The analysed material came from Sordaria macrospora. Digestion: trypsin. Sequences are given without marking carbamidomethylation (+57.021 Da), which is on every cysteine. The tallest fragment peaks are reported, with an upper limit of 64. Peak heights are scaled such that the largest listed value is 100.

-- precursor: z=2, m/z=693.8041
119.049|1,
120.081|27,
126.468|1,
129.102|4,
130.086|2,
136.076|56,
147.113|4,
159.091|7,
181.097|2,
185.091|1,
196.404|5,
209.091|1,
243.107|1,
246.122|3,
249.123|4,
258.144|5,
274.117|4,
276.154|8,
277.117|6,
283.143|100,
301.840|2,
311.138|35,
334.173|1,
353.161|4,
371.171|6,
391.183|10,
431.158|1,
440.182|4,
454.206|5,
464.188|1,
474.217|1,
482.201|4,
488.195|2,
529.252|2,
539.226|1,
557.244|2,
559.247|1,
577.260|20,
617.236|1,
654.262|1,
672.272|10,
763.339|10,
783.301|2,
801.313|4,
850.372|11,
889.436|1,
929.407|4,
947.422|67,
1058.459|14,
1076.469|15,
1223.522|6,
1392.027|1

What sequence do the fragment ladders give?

Precursor (2+) at m/z 693.8041: neutral mass 1385.594 Da.

The y-ion series, read from the C-terminus, with a start of 19.018 (water plus a proton):
y1 147.113: +128.095 = K
y2 276.154: +129.041 = E
y3 391.183: +115.029 = D
y4 577.260: +186.077 = W
y5 763.339: +186.079 = W
y6 850.372: +87.033 = S
y7 947.422: +97.050 = P
y8 1076.469: +129.047 = E
y9 1223.522: +147.053 = F
Going from the last y ion to the whole peptide (MH+): 163.08 = Y

b ladder, read from the N-terminal end, beginning with a proton (1.007):
b2 311.138: +310.131 = a gap, perhaps F + Y
b3 440.182: +129.044 = E

The spectrum matches YFEPSWWDEK, whose calculated mass is 1385.593 Da.

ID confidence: 99%
Fragment assignments: y1 at 147.11 | y2 at 276.15 | y3 at 391.18 | y4 at 577.26 | y5 at 763.34 | y6 at 850.37 | y7 at 947.42 | y7 2+ at 474.22 | y8 at 1076.47 | y9 at 1223.52 | b2 at 311.14 | b3 at 440.18 | y1-H2O at 129.10 | y1-NH3 at 130.09 | y2-H2O at 258.14 | y4-H2O at 559.25 | y7-H2O at 929.41 | y8-H2O at 1058.46 | a2 at 283.14 | internal PS at 185.09 | internal SW-CO at 246.12 | internal FE-CO at 249.12 | internal SW at 274.12 | internal FE at 277.12 | internal PSW-H2O at 353.16 | internal PSW at 371.17 | internal WDE at 431.16 | internal WWD at 488.20 | internal WWDE at 617.24 | internal PSWWD at 672.27 | F immonium at 120.08 | Y immonium at 136.08 | W immonium at 159.09